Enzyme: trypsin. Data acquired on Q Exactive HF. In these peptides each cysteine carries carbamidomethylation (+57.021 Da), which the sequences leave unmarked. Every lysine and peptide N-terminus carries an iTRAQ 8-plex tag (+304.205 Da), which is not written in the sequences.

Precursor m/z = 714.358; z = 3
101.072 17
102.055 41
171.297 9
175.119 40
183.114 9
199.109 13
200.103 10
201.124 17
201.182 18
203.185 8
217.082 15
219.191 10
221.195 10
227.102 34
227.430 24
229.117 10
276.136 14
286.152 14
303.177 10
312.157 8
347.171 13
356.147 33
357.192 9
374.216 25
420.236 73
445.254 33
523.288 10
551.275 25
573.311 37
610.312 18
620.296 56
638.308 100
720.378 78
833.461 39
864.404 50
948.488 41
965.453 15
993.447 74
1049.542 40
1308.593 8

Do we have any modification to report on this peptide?
No reportable modification.

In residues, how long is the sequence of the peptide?
16 amino acid residues.

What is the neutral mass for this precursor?
Multiplying (m/z − 1.00728) by 3 gives a neutral mass of 2140.052 Da.

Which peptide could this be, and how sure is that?
DMSPEEVTDLFQAAQR - 90%

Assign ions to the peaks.
101.072 is imm. Q; 102.055 is imm. E; 175.119 is y1; 183.114 is int(VT-18); 199.109 is int(PE-28); 200.103 is int(QA); 201.124 is int(VT); 217.082 is int(TD); 227.102 is int(PE); 229.117 is int(EV); 276.136 is int(FQ); 286.152 is y2-17; 303.177 is y2; 347.171 is int(FQA); 356.147 is int(PEE); 357.192 is y3-17; 374.216 is y3; 420.236 is b1; 445.254 is y4; 523.288 is a2; 551.275 is b2; 573.311 is y5; 610.312 is a3; 620.296 is b3-18; 638.308 is b3; 720.378 is y6; 833.461 is y7; 864.404 is b5; 948.488 is y8; 965.453 is a6; 993.447 is b6; 1049.542 is y9; 1308.593 is b9

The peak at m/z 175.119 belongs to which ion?
At m/z 175.119 the ion is y1, which denotes the last residue (R), charge 1+.